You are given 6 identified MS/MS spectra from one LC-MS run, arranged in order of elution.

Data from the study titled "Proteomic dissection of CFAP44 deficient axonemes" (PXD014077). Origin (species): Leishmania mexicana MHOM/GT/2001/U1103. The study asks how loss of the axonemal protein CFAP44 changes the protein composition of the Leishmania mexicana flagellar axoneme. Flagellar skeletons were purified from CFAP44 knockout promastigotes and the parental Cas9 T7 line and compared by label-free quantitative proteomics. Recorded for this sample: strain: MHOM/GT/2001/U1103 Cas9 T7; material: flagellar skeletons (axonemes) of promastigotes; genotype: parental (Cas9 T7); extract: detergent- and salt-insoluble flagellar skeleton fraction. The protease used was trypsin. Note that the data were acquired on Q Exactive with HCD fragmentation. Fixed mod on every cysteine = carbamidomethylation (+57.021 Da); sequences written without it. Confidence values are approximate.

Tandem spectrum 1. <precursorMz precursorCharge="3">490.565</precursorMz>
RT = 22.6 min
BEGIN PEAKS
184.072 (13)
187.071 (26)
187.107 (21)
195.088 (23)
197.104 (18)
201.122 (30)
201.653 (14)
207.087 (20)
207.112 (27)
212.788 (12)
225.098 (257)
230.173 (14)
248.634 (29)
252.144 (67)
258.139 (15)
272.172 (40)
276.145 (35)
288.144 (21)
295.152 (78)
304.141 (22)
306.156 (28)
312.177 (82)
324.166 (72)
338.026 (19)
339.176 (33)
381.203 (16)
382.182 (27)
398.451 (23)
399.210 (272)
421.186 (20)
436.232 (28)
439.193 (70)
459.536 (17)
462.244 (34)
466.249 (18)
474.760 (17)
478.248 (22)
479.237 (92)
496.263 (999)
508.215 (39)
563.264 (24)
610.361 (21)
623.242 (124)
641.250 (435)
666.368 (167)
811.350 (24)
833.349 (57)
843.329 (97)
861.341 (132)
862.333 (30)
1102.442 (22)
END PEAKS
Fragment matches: y2 (312.177); y3 (399.210); y4 (496.263); y4^2 (248.634); y6 (666.368); b2 (225.098); b3 (324.166); b4 (439.193); b6 (641.250); b8 (861.341); y2-17 (295.152); y3-18 (381.203); y3-17 (382.182); y4-18 (478.248); y4-17 (479.237); b2-18 (207.087); b3-18 (306.156); b4-18 (421.186); b5-18 (508.215); b6-18 (623.242); b8-18 (843.329); a2 (197.104); int. SV (187.107)
Assignment: HSVDSDYGLPSHR (prob. 99%)
PTMs: none | Monoisotopic mass: 1468.6695 Da | Intensity explained: 81%

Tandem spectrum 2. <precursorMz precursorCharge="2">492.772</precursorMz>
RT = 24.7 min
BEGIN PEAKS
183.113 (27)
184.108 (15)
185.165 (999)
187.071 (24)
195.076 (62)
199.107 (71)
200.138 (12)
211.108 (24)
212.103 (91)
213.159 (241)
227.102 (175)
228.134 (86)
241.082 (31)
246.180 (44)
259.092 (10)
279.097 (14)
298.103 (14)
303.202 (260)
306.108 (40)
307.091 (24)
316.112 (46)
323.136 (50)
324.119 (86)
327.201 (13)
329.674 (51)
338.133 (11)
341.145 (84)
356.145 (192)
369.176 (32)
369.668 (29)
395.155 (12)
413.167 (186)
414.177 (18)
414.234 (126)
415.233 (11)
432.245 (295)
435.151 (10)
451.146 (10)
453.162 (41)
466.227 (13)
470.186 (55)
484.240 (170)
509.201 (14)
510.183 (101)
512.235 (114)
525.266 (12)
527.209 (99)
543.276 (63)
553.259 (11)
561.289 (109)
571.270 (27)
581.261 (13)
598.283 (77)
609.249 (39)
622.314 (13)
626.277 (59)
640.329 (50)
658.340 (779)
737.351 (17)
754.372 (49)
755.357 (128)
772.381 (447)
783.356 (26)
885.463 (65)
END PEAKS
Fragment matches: y2 (246.180); y3 (303.202); y4 (432.245); y5 (561.289); y6 (658.340); y6^2 (329.674); y7 (772.381); y8 (885.463); b2 (213.159); b3 (327.201); y4-18 (414.234); y5-18 (543.276); y6-18 (640.329); y7-18 (754.372); y7-17 (755.357); a2 (185.165); int. NP-28 (184.108); int. EG (187.071); int. PE-28 (199.107); int. IN-28 (200.138); int. NP (212.103); int. PE (227.102); int. IN (228.134); int. EE-18 (241.082); int. EE (259.092); int. EEG-18 (298.103); int. EEG (316.112); int. NPE-18 (323.136); int. PEE-18 (338.133); int. NPE (341.145); int. PEE (356.145); int. PEEG (413.167); int. NPEE (470.186); int. PEEGV (512.235)
Assignment: VINPEEGVK (prob. 99%)
PTMs: none | Monoisotopic mass: 983.5288 Da | Intensity explained: 81%

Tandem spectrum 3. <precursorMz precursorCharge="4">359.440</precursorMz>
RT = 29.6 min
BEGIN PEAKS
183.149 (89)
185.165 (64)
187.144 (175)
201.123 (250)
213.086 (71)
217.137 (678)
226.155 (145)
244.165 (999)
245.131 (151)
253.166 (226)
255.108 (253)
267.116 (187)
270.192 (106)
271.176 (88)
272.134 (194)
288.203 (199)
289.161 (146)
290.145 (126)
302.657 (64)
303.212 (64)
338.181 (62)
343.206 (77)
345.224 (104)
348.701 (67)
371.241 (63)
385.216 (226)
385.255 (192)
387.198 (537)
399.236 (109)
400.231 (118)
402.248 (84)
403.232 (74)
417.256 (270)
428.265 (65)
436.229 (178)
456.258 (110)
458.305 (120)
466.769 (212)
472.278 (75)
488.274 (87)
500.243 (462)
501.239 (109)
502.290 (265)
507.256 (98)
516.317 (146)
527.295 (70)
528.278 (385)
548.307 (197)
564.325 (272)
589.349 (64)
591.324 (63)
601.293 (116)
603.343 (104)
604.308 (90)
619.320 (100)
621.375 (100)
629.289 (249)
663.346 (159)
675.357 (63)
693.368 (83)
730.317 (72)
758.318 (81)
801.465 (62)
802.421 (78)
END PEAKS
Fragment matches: y2 (303.212); y3 (417.256); y4 (564.325); y5 (693.368); b3 (385.216); y3-17 (400.231); y5-18 (675.357); y5-18^2 (338.181); a2 (201.123)
Assignment: LDRLDEEFNRK (prob. 90%)
PTMs: none | Monoisotopic mass: 1433.7263 Da | Intensity explained: 13%

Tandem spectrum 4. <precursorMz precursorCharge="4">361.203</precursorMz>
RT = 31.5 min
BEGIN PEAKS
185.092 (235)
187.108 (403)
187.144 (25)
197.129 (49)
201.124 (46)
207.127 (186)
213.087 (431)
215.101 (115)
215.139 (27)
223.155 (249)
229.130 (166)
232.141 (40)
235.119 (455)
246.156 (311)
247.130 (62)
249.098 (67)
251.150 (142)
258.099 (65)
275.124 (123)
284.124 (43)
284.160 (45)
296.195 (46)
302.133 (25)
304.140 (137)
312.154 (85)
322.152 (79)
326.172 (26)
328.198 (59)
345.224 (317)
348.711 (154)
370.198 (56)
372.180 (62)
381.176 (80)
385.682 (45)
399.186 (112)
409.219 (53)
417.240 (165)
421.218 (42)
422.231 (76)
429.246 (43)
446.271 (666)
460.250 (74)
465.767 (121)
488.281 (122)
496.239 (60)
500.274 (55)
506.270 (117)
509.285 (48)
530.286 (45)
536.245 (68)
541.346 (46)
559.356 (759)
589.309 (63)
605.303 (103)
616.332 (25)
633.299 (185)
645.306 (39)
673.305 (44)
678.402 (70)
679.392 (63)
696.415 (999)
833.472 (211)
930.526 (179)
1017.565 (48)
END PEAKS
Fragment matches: y2 (246.156); y3 (345.224); y4 (446.271); y5 (559.356); y6 (696.415); y6^2 (348.711); y7 (833.472); y7^2 (417.240); y8 (930.526); y8^2 (465.767); y9 (1017.565); y9^2 (509.285); y11^2 (616.332); b3 (326.172); y2-17 (229.130); y3-17 (328.198); y4-17 (429.246); y5-18 (541.346); y6-18 (678.402); y6-17 (679.392); y9-18^2 (500.274); int. SP (185.092); int. VS (187.108); int. IT-28 (187.144); int. IT-18 (197.129); int. TV (201.124); int. PD (213.087); int. DV (215.101); int. IT (215.139); int. HI-28 (223.155); int. PH (235.119); int. HH-28 (247.130); int. HI (251.150); int. HH (275.124); int. DVS-18 (284.124); int. VSP (284.160); int. DVS (302.133); int. SPH-18 (304.140); int. PDV (312.154); int. SPH (322.152); int. PHH (372.180); int. PDVS (399.186); int. VSPH (421.218); int. PDVSP (496.239); int. PDVSPH (633.299)
Assignment: LPDVSPHHITVAR (prob. 99%)
PTMs: none | Monoisotopic mass: 1440.7837 Da | Intensity explained: 85%

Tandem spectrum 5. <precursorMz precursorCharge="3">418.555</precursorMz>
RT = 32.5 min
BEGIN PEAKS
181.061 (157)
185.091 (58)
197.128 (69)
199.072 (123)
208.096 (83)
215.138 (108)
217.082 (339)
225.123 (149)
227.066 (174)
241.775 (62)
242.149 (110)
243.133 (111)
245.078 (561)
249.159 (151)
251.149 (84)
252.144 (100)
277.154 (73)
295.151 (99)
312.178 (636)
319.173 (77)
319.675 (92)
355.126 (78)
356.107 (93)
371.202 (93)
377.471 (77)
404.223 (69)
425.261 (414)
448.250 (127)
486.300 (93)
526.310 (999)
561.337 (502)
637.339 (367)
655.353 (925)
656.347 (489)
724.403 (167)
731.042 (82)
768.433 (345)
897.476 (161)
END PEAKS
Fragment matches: y2 (312.178); y3 (425.261); y4 (526.310); y5 (655.353); y6 (768.433); y7 (897.476); b2 (242.149); y2-17 (295.151); y5-18 (637.339); y5-18^2 (319.173); b2-17 (225.123); int. TL-18 (197.128); int. TL (215.138); int. DE-28 (217.082); int. DE-18 (227.066); int. EL (243.133); int. DE (245.078); int. LH (251.149)
Assignment: LQDELETLHR (prob. 99%)
PTMs: none | Monoisotopic mass: 1252.6412 Da | Intensity explained: 67%

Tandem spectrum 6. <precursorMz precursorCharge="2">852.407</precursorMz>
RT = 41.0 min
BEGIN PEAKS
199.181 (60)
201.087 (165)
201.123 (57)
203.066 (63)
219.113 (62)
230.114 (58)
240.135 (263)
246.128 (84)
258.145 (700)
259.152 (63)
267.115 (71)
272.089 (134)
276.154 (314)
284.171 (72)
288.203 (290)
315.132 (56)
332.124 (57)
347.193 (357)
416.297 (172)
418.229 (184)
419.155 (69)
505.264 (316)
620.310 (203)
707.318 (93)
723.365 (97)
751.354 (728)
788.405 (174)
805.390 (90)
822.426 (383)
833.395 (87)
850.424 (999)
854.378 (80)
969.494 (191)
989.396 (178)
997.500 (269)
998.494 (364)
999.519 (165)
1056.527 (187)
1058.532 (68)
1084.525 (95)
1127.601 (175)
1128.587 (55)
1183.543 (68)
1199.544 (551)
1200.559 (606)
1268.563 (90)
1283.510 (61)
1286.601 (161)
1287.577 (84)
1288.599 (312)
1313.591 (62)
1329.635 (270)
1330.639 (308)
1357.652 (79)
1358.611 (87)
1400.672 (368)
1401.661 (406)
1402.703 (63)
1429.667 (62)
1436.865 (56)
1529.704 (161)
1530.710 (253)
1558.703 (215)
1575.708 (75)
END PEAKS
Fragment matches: y2 (276.154); y3 (347.193); y4 (418.229); y5 (505.264); y7 (707.318); y8 (854.378); b6 (620.310); b7 (751.354); b8 (850.424); b9 (997.500); b10 (1084.525); b11 (1199.544); y2-18 (258.145); y15-18 (1529.704); b8-17 (833.395); b12-18 (1268.563); a8 (822.426); a9 (969.494); a10 (1056.527); int. AE (201.087); int. SD (203.066); int. SAA (230.114); y15-18 iso1 (1530.710)
Assignment: RFGASTMVFSDSAAEK (prob. 99%)
PTMs: none | Monoisotopic mass: 1702.7985 Da | Intensity explained: 51%